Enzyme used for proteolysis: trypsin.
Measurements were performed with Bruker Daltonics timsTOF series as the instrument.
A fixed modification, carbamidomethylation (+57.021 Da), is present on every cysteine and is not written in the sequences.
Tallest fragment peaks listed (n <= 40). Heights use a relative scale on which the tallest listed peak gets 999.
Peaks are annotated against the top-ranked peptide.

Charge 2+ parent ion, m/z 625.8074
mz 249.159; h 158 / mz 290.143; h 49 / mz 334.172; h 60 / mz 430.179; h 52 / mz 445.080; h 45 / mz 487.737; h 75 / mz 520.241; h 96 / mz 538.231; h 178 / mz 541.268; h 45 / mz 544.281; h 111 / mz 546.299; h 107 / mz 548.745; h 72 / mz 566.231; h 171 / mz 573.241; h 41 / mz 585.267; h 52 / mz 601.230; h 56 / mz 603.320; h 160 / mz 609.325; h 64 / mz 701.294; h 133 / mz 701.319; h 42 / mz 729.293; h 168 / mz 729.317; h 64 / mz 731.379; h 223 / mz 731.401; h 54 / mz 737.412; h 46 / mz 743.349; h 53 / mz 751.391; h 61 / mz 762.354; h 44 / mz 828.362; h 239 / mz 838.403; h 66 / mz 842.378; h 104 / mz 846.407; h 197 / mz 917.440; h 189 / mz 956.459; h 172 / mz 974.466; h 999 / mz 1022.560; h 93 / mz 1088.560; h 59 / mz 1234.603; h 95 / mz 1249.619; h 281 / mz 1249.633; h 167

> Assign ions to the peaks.
546.299: y4, 603.320: y5 +G, 731.379: y7 +GA, 846.407: y8 +D, 917.440: y9 +A, 974.466: y10 +G, 487.737: y10^2, 544.281: y11^2 +I, 334.172: b3 +YIG, 520.241: b5 +AD, 842.378: b9, 956.459: y10-H2O, 249.159: a2

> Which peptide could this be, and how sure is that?
YIGADGAGHYVK [0.99]

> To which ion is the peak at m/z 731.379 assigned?
Peak at m/z 731.379, assigned y7: the last 7 residues (GAGHYVK), charge 1+.

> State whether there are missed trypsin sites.
Zero missed sites.